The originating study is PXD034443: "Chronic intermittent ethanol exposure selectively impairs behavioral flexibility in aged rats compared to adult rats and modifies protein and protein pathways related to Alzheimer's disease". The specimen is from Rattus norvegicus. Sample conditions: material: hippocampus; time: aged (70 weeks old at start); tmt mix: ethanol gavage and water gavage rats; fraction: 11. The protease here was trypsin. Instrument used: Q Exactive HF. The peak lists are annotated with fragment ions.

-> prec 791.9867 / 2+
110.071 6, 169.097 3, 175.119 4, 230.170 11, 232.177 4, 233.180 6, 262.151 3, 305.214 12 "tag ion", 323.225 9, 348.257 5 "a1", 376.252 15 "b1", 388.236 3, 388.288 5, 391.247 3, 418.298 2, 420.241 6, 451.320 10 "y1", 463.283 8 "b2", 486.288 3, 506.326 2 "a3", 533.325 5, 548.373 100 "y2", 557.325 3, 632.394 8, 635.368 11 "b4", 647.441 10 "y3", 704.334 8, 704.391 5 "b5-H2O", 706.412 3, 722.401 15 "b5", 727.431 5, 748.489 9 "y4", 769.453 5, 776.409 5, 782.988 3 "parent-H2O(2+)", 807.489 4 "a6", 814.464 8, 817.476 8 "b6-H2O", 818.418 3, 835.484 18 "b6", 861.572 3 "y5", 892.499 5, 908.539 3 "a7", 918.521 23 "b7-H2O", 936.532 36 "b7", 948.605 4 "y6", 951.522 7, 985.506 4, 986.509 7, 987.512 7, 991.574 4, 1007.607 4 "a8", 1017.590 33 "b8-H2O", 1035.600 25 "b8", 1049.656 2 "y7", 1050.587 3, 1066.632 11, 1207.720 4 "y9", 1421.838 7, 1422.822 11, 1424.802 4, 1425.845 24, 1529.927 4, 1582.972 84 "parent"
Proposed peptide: (+304.21)-ASATSLTVPK(+304.21) (99%)
Elemental formula: C58[13C]14H125N13[15N]4O21; Theoretical neutral mass: 1581.9587 Da; Intensity explained: 68%; Backbone bonds with an ion: 9 of 9; Protein match: TAP binding protein (Tapbp, A0ABK0LGP5); Taxon: Rattus norvegicus; Order taken from the database: none